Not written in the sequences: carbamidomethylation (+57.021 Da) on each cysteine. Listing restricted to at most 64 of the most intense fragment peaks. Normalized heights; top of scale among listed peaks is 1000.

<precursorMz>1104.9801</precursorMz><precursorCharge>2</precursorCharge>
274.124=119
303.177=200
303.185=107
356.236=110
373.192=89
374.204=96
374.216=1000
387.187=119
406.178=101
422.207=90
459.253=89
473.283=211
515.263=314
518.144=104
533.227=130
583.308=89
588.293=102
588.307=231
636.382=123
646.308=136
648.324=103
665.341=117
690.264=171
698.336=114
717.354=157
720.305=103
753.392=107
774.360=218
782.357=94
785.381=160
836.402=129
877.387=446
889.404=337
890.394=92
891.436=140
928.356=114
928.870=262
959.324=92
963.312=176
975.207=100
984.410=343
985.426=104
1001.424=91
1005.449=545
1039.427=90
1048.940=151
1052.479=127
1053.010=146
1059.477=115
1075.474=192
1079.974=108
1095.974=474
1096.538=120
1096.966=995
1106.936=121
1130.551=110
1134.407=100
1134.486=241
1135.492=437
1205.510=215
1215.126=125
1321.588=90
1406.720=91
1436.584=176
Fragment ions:
LC internal 274.124
y2 303.177
y3 374.216
y4 473.283
b4 515.263
y5 588.307
b5 646.308
y6 717.354
b6 774.360
y7 877.387
b7 889.404
y15²⁺ 984.410
y8 1005.449
y16-H2O²⁺ 1039.427
b8 1075.474
p-H2O²⁺ 1095.974
y9 1134.486
Candidate: LQLCMQDWEQCEDVAQR (0.99)
Mods: only the fixed ones
Molecular formula: C90H141N27O32S3
Calculated mass: 2207.9398 Da
Error: +2.6 ppm
Share of listed intensity explained: 43%
Backbone bonds with an ion: 13 of 16
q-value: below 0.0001

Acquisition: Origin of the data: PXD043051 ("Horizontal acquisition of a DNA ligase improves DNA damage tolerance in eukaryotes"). The sample was prepared from Adineta vaga. Sample conditions: material: whole animal soluble protein extract. The peptides come from proteins digested with trypsin. Mass spectrometer used: timsTOF Pro.